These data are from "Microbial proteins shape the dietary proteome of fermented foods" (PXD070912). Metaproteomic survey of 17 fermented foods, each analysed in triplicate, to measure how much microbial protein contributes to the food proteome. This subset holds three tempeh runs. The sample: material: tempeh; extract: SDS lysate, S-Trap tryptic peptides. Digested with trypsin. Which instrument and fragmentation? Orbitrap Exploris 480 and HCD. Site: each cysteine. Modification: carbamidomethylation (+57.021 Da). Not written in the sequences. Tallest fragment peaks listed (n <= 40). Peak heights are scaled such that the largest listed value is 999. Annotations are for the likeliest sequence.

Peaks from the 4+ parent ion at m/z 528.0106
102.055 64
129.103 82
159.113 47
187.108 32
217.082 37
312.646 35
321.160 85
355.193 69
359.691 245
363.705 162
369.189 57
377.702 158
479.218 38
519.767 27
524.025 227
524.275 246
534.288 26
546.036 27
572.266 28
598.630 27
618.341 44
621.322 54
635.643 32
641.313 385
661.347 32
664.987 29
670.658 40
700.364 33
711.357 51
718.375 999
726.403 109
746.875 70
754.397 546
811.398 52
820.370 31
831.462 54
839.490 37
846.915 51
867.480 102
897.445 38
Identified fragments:
- 711.357: y13^2
- 746.875: y14^2 +A
- 811.398: y15^2 +E
- 846.915: y16^2 +A
- 897.445: y17^2 +T
- 598.630: y17^3
- 670.658: y19^3 +SE
- 187.108: b2 +VS
- 159.113: a2
- 102.055: immonium E
Candidate peptides: {"VSETAEATAN[Deamidated]KAAEMKEATR": 0.70}